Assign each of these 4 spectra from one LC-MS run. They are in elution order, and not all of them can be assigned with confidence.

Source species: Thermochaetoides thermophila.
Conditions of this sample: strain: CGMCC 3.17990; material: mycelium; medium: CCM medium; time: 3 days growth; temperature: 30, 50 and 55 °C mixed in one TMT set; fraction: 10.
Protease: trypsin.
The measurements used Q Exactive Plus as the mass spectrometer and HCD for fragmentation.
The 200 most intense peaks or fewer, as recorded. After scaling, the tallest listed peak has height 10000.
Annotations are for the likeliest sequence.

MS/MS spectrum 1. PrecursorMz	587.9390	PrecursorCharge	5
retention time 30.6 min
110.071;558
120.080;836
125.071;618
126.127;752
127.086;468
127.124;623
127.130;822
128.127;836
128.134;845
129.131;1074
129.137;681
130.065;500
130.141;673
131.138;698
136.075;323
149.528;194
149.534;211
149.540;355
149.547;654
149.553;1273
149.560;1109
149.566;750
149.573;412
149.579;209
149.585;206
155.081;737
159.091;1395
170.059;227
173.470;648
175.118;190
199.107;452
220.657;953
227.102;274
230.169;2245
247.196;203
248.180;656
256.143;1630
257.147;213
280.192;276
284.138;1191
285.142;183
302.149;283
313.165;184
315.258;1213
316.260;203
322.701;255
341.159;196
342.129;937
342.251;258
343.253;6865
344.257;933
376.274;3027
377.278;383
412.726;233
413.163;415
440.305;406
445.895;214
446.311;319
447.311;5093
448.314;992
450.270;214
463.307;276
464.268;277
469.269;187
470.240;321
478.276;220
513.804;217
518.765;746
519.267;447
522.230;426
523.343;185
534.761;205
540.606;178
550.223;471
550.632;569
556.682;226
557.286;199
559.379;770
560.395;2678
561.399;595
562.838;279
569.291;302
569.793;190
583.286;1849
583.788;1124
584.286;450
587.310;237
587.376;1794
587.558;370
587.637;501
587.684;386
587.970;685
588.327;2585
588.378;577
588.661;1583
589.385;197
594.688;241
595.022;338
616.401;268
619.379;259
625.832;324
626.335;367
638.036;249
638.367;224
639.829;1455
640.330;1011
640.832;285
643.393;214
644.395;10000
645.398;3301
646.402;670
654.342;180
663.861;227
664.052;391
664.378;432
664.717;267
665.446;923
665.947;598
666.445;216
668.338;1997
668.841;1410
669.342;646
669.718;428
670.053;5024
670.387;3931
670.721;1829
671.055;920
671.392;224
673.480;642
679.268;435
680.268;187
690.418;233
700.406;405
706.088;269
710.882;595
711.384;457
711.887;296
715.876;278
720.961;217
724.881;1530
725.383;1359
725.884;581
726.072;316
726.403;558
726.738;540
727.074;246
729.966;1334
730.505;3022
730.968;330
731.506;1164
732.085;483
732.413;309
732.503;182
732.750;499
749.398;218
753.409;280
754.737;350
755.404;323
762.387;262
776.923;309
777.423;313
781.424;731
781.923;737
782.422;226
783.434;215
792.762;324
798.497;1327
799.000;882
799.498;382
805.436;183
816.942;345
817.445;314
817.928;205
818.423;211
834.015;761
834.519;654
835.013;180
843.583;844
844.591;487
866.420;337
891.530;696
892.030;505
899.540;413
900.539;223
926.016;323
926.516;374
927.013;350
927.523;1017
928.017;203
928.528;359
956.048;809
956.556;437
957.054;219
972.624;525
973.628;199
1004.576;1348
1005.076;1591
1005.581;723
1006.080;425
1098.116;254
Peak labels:
110.07,immonium H
120.08,immonium F
126.13,reporter ion
127.09,internal-GP-28
127.12,reporter ion
127.13,reporter ion
128.13,reporter ion
128.13,reporter ion
129.13,reporter ion
129.14,reporter ion
130.14,reporter ion
131.14,reporter ion
155.08,internal-GP
159.09,immonium W
199.11,internal-PE-28
227.10,internal-PE
230.17,cleaved tag
256.14,internal-PW-28
257.15,internal-PW-28 13C
284.14,internal-PW
285.14,internal-PW 13C
302.15,internal-PFG
315.26,a1
316.26,a1 13C
341.16,internal-GPW
342.13,internal-PED
343.25,b1
344.26,b1 13C
376.27,y1
377.28,y1 13C
413.16,internal-PEDA
440.31,b2
447.31,y2
448.31,y2 13C
550.22,internal-PEDAH
559.38,a3
560.40,y3
561.40,y3 13C
594.69,y12^3+
595.02,y12^3+ 13C
616.40,a4
644.40,b4
645.40,b4 13C
646.40,b4 13C2
665.45,y8^2+
665.95,y8^2+ 13C
666.45,y8^2+ 13C2
670.05,y14^3+
670.39,y14^3+ 13C
670.72,y14^3+ 13C2
671.06,y14^3+ 13C3
673.48,y4
679.27,internal-PEDAHE
680.27,internal-PEDAHE 13C
720.96,y9-18^2+
729.97,y9^2+
730.51,y5
731.51,y5 13C
732.09,y15^3+
732.41,y15^3+ 13C
732.50,y5 13C2
732.75,y15^3+ 13C2
753.41,internal-HEK(tmt)E
754.74,b16^3+
798.50,y10^2+
799.00,y10^2+ 13C
799.50,y10^2+ 13C2
834.02,y11^2+
834.52,y11^2+ 13C
835.01,y11^2+ 13C2
843.58,y6
844.59,y6 13C
891.53,y12^2+
892.03,y12^2+ 13C
927.52,b6
928.53,b6 13C
956.05,y13^2+
956.56,y13^2+ 13C
957.05,y13^2+ 13C2
972.62,y7
973.63,y7 13C
1004.58,y14^2+
1005.08,y14^2+ 13C
1005.58,y14^2+ 13C2
1006.08,y14^2+ 13C3
Putative peptide: (tmt)-IPFGPWPEDAHEK(tmt)ELGLLAK(tmt) picked at isotope +1 (0.99)
PTMs: a TMT 6/10/11-plex tag on the N-terminus, a TMT 6/10/11-plex tag on K13 and a TMT 6/10/11-plex tag on K20
Share of listed intensity explained: 63%

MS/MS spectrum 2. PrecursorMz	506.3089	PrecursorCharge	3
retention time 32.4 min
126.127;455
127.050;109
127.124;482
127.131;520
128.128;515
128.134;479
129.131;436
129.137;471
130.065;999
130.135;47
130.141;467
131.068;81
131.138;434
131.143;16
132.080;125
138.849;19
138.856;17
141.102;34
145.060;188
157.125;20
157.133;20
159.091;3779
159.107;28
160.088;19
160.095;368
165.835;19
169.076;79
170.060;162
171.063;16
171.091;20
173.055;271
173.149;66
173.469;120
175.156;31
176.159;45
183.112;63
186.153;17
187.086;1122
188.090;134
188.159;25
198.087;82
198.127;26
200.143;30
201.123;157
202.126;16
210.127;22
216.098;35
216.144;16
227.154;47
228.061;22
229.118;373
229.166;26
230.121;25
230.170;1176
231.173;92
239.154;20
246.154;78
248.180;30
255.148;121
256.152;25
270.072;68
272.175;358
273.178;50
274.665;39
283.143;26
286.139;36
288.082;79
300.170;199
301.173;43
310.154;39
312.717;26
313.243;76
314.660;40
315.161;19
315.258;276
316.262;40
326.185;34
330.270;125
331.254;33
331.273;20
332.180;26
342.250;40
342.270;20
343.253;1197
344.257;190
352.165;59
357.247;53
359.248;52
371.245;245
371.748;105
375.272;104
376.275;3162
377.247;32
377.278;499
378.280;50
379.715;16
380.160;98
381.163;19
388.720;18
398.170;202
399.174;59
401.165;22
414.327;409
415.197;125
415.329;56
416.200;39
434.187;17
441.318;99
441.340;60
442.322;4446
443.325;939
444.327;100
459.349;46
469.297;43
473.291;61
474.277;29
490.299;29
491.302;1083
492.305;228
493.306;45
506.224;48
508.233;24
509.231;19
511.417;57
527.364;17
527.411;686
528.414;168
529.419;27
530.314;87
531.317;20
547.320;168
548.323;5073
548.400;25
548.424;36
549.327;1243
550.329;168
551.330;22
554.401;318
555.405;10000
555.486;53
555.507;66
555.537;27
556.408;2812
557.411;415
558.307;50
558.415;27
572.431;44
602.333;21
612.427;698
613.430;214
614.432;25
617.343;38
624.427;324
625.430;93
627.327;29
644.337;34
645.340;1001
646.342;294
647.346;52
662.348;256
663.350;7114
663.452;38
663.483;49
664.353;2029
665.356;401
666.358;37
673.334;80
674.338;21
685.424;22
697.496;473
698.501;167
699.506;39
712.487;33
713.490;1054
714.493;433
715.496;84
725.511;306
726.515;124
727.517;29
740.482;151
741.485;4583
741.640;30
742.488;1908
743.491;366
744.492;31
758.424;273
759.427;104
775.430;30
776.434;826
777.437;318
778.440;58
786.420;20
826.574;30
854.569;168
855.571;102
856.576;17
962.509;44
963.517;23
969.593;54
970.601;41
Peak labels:
126.13,reporter ion
127.12,reporter ion
127.13,reporter ion
128.13,reporter ion
128.13,reporter ion
129.13,reporter ion
129.14,reporter ion
130.14,reporter ion
130.14,reporter ion
131.14,reporter ion
131.14,reporter ion
145.06,internal-N(deam)G-28
159.09,immonium W
160.10,immonium W 13C
173.06,internal-N(deam)G
201.12,internal-IN(deam)-28
202.13,internal-IN(deam)-28 13C
229.12,internal-IN(deam)
230.12,internal-IN(deam) 13C
230.17,cleaved tag
231.17,cleaved tag 13C
246.15,y2^2+
272.18,internal-IW-28
273.18,internal-IW-28 13C
274.67,y3^2+
286.14,internal-IN(deam)G
288.08,internal-N(deam)GD
300.17,internal-IW
301.17,internal-IW 13C
315.26,a1
316.26,a1 13C
332.18,y4^2+
343.25,b1
344.26,b1 13C
359.25,y1-17
376.28,y1
377.28,y1 13C
378.28,y1 13C2
379.72,y5-18^2+
388.72,y5^2+
401.17,internal-IN(deam)GD
414.33,a2
415.20,internal-WIN(deam)
415.33,a2 13C
416.20,internal-WIN(deam) 13C
442.32,b2
443.33,b2 13C
444.33,b2 13C2
473.29,y2-18
474.28,y2-17
491.30,y2
492.31,y2 13C
493.31,y2 13C2
527.41,a3
528.41,a3 13C
529.42,a3 13C2
530.31,y3-18
531.32,y3-18 13C
548.32,y3
549.33,y3 13C
550.33,y3 13C2
551.33,y3 13C3
555.41,b3
645.34,y4-18
646.34,y4-18 13C
647.35,y4-18 13C2
663.35,y4
664.35,y4 13C
665.36,y4 13C2
666.36,y4 13C3
713.49,a4
714.49,a4 13C
715.50,a4 13C2
741.49,b4
742.49,b4 13C
743.49,b4 13C2
744.49,b4 13C3
758.42,y5-18
759.43,y5-18 13C
776.43,y5
777.44,y5 13C
778.44,y5 13C2
826.57,a5
854.57,b5
855.57,b5 13C
856.58,b5 13C2
962.51,y6
963.52,y6 13C
969.59,b6
970.60,b6 13C
Putative peptide: (tmt)-LVIWIN(deam)GDK(tmt) (0.99)
PTMs: a TMT 6/10/11-plex tag on the N-terminus, deamidation on N6 and a TMT 6/10/11-plex tag on K9
Error: -1.2 ppm
Share of listed intensity explained: 83%

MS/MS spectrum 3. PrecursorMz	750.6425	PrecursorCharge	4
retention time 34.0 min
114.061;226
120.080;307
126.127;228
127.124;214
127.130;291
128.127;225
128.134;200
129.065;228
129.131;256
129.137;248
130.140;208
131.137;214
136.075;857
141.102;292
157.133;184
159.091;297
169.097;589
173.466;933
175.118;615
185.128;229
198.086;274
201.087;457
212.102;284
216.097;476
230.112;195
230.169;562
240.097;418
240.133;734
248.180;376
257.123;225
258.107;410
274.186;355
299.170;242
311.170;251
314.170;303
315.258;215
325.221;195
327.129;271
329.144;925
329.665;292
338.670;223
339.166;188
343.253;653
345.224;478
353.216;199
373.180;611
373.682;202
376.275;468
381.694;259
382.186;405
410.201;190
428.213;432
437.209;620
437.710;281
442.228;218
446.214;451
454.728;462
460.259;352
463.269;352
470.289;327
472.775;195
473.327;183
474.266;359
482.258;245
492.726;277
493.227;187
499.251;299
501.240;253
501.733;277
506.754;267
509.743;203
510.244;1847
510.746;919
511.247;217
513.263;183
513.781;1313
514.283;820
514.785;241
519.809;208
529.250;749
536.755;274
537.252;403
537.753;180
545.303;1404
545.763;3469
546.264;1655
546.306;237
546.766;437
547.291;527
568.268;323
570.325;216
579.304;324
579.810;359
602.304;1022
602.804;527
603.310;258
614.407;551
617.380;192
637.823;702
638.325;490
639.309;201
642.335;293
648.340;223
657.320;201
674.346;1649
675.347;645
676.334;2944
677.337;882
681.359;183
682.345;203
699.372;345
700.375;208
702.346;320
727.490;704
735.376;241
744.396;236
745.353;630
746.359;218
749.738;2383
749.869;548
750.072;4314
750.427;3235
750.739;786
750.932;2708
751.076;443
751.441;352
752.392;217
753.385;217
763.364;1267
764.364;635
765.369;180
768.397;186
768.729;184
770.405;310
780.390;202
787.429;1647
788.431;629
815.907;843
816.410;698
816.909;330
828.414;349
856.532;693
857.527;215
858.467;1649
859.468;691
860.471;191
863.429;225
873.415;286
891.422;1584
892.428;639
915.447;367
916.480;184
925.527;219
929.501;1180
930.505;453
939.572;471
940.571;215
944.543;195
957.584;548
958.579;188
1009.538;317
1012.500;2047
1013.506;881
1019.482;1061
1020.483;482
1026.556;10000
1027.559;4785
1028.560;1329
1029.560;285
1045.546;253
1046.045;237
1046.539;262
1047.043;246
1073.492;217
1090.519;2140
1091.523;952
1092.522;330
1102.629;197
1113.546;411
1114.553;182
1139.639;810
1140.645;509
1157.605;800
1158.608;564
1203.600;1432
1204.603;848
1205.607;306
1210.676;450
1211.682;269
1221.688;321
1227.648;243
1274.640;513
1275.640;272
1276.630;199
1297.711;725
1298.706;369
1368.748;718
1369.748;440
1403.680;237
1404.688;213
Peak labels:
126.13,reporter ion
127.12,reporter ion
127.13,reporter ion
128.13,reporter ion
128.13,reporter ion
129.13,reporter ion
129.14,reporter ion
130.14,reporter ion
131.14,reporter ion
141.10,internal-PA-28
157.13,internal-AI-28
169.10,internal-PA
175.12,y1
185.13,internal-AI
198.09,internal-SQ-18
201.09,internal-AE
212.10,internal-ASA-18
216.10,internal-SQ
230.11,internal-ASA
230.17,cleaved tag
240.10,internal-EQ-18
240.13,internal-PAA
257.12,internal-QQ
258.11,internal-EQ
274.19,y2
299.17,internal-QVA
314.17,internal-IAE
329.14,internal-AEQ
345.22,y3
353.22,internal-ALPA
428.21,internal-AEQV
442.23,internal-IAEQ
460.26,b2
474.27,y4
482.26,internal-PAALE
513.78,y10^2+
514.28,y10^2+ 13C
514.79,y10^2+ 13C2
545.30,y5
546.31,y5 13C
547.29,b3
570.33,y11^2+
648.34,a4
657.32,y6-17
674.35,y6
675.35,y6 13C
676.33,b4
677.34,b4 13C
735.38,a5
745.35,b5-18
746.36,b5-18 13C
763.36,b5
764.36,b5 13C
765.37,b5 13C2
770.41,y7-17
787.43,y7
788.43,y7 13C
858.47,y8
859.47,y8 13C
860.47,y8 13C2
863.43,a6
873.42,b6-18
891.42,b6
892.43,b6 13C
929.50,y9
930.51,y9 13C
1009.54,y10-17
1019.48,b7
1020.48,b7 13C
1026.56,y10
1027.56,y10 13C
1028.56,y10 13C2
1029.56,y10 13C3
1073.49,b8-17
1090.52,b8
1091.52,b8 13C
1092.52,b8 13C2
1139.64,y11
1140.65,y11 13C
1203.60,b9
1204.60,b9 13C
1205.61,b9 13C2
1210.68,y12
1211.68,y12 13C
1274.64,b10
1275.64,b10 13C
1297.71,y13
1298.71,y13 13C
1368.75,y14
1369.75,y14 13C
1403.68,b11
1404.69,b11 13C
Putative peptide: (tmt)-TESESQQAIAEQVASALPAALEAEAVR picked at isotope +1 (0.99)
PTMs: a TMT 6/10/11-plex tag on the N-terminus
Share of listed intensity explained: 53%

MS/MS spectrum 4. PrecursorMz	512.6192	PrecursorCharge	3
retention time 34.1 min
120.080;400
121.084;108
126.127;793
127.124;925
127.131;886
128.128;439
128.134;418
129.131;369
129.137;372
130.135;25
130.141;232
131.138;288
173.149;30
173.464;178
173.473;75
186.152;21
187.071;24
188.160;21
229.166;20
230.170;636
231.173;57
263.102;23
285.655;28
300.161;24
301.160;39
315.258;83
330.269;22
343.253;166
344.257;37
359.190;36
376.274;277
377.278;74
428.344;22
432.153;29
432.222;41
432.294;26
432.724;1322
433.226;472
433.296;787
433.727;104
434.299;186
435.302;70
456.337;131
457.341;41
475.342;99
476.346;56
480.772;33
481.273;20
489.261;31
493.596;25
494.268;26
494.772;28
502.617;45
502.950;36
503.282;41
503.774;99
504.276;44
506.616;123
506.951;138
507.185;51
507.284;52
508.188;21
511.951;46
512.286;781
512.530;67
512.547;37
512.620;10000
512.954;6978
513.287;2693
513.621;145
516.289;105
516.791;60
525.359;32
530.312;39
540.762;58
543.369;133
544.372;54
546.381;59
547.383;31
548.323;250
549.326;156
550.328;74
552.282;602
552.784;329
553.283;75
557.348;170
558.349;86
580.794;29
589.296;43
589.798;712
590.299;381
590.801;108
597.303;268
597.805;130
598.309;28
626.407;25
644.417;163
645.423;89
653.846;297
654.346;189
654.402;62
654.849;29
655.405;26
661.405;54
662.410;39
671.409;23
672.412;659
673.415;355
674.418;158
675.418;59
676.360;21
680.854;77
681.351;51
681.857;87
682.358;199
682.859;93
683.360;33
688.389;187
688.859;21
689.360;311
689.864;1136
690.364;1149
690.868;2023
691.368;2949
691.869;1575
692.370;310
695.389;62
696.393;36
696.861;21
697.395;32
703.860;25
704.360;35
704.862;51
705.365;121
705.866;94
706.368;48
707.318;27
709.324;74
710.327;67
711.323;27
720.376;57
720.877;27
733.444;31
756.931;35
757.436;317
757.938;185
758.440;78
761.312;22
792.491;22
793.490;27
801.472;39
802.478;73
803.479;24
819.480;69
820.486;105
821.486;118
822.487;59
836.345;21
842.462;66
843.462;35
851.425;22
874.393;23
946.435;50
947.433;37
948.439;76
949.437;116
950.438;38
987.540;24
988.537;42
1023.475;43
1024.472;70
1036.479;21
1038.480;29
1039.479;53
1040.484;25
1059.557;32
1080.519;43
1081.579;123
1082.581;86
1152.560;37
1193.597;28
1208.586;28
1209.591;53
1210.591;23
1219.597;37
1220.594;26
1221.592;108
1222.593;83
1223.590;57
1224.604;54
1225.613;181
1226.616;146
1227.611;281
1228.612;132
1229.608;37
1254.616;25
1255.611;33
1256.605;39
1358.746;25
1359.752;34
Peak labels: nothing assigned
Putative peptide: not identified